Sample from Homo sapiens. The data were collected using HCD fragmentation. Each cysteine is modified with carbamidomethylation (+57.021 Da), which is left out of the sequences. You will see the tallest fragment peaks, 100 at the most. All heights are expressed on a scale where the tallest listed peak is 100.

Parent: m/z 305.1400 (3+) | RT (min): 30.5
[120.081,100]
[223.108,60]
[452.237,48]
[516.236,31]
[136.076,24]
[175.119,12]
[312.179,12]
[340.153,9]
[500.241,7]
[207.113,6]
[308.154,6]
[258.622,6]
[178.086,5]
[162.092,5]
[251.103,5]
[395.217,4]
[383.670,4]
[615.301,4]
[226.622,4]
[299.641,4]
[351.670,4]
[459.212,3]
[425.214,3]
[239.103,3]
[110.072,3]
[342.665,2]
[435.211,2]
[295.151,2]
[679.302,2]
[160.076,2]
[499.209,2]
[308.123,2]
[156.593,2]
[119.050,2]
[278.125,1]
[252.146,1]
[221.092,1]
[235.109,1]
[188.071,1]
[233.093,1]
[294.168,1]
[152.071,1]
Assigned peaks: y1 +R = 175.119; y2 +H = 312.179; y2^2 = 156.593; y3 +M[+15.9949] = 459.212; y4 +G = 516.236; y4^2 = 258.622; y5 +Y = 679.302; y5^2 = 340.153; y6^2 +S = 383.670; b2 +FS = 235.109; y2-H2O = 294.168; y2-NH3 = 295.151; y3-CH4SO = 395.217; y4-CH4SO = 452.237; y4-NH3 = 499.209; y4-CH4SO^2 = 226.622; y5-CH4SO = 615.301; y5-CH4SO^2 = 308.154; y6-CH4SO^2 = 351.670; a2 = 207.113; int(YG) = 221.092; int(SY-CO) = 223.108; int(SY-H2O) = 233.093; int(SY) = 251.103; int(SYG) = 308.123; immonium H = 110.072; immonium F = 120.081; immonium Y = 136.076
Sequence: FSYGM[+15.9949]HR [90%]
Molecular formula: C40H56N12O11S
Calculated monoisotopic mass: 912.3912 Da
Intensity explained: 90%
Source protein: Methionine-R-sulfoxide reductase B3 (MSRB3, Q8IXL7)
Protein positions: 124-130
Species: Homo sapiens
Order not shown by the fragments: none